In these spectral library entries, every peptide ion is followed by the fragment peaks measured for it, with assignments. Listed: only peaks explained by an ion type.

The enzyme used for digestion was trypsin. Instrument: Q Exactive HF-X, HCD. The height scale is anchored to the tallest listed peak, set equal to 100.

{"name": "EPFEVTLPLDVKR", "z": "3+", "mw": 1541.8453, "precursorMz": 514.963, "mz_array": [102.057,120.083,175.122,201.648,209.095,303.218,326.175,364.232,374.178,376.191,402.287,420.776,471.302,473.248,485.210,517.317,520.833,576.354,630.403,685.326,727.456,840.543,941.593], "intensity_array": [4,88,23,4,24,4,5,88,5,5,11,16,8,5,12,27,10,5,17,6,100,9,11], "ion": ["a1+","imm F","y1+","y3++","b2-H2O+","y2+","int PLD","y6++","b3+","int FEV","y3+","y7++","y8++","int PFEV","b4-H2O+","y4+","y9++","y10-H2O++","y5+","b6-H2O+","y6+","y7+","y8+"]}
How sure: 99%

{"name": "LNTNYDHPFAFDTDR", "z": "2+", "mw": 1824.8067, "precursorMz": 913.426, "mz_array": [110.073,175.122,216.101,228.138,329.187,391.200,443.233,494.196,506.228,544.259,553.263,606.296,653.298,692.307,704.299,721.325,724.337,749.337,799.858,830.391,840.372,841.358,856.882,858.385,871.405,904.421,904.915,968.460,1105.521,1220.552,1383.611,1435.652], "intensity_array": [7,36,8,17,7,35,5,5,11,9,8,6,10,6,6,8,13,9,21,16,5,7,10,28,10,19,29,100,34,19,8,7], "ion": ["imm H","y1+","int NT","b2+","b3+","y3+","b4+","int TNYD","y4+","y9-H2O++","y9++","b5+","y5+","y11++","b6-NH3+","b6+","y6+","y12++","y13++","a7+","b7-H2O+","b7-NH3+","y14++","b7+","y7+","p-H2O++","p-NH3++","y8+","y9+","y10+","y11+","b12+"]}
How sure: 99%

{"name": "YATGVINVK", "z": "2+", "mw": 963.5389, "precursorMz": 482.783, "mz_array": [129.104,130.088,136.078,147.115,155.084,159.079,173.094,185.167,207.116,213.162,228.137,235.111,246.184,258.149,270.185,343.201,360.230,392.244,473.315,473.773,572.386,629.406,730.456,783.482,801.493], "intensity_array": [32,10,100,19,8,3,3,4,57,4,5,23,6,9,7,5,14,9,16,5,7,17,31,6,9], "ion": ["y1-H2O+","y1-NH3+","imm Y","y1+","int AT-H2O","int TG","int AT","int VI-CO","a2+","int VI","int IN","b2+","y2+","int TGV","int GVI","y3-NH3+","y3+","y8-H2O++","y4+","p-H2O++","y5+","y6+","y7+","y8-H2O+","y8+"]}
How sure: 99%

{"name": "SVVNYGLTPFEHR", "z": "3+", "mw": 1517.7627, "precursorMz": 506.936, "mz_array": [110.073,120.083,136.078,143.120,159.115,169.100,171.116,171.152,175.122,187.110,199.148,214.122,215.144,221.095,250.122,272.162,277.121,278.118,286.182,312.182,334.182,335.140,343.179,393.704,434.210,435.229,441.227,448.224,469.752,478.757,551.288,560.294,588.294,617.312,667.345,668.325,685.351,786.400,899.483,956.508,1119.575], "intensity_array": [3,12,14,5,100,6,4,8,12,33,4,20,3,3,14,3,9,12,3,14,3,10,19,7,2,3,7,3,3,2,3,4,8,3,2,3,63,22,7,21,8], "ion": ["imm H","imm F","imm Y","int GL-CO","a2+","b2-H2O+","int GL","int VV-CO","y1+","b2+","int VV","int VN","int LT","int YG","int NY-CO","int GLT","int FE","int NY","b3+","y2+","int YGL","int NYG","y5++","y6++","int VNYG","int YGLT","y3+","int NYGL","y8-H2O++","y8++","y9-H2O++","y9++","y4+","y10++","y5-H2O+","y5-NH3+","y5+","y6+","y7+","y8+","y9+"]}
How sure: 99%

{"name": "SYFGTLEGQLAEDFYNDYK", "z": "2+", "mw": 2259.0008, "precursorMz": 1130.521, "mz_array": [120.083,129.104,130.088,136.078,147.115,223.111,251.107,288.136,306.150,310.181,425.210,522.226,538.237,539.253,651.326,669.328,702.317,780.367,798.379,849.391,964.416,1093.462,1164.498,1277.589,1462.669,1704.787], "intensity_array": [53,45,14,37,24,61,48,29,25,41,20,14,39,65,31,15,43,28,14,49,49,55,100,61,90,22], "ion": ["imm F","y1-H2O+","y1-NH3+","imm Y","y1+","a2+","b2+","int FGT-H2O","int FGT","y2+","y3+","y4-NH3+","b5-H2O+","y4+","b6-H2O+","b6+","y5+","b7-H2O+","b7+","y6+","y7+","y8+","y9+","y10+","y12+","y14+"]}
How sure: 99%

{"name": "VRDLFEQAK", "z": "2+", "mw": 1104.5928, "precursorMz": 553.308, "mz_array": [101.073,102.057,120.083,129.104,130.088,147.115,201.126,218.153,239.154,329.185,346.220,380.708,544.798,631.367,760.407,888.468,931.512,959.512], "intensity_array": [4,8,3,100,12,22,4,10,3,3,3,3,6,7,14,10,7,7], "ion": ["imm Q","imm E","imm F","y1-H2O+","y1-NH3+","y1+","y2-NH3+","y2+","b2-NH3+","y3-NH3+","y3+","b6++","p-NH3++","b5+","b6+","b7+","a8+","b8+"]}
How sure: 90%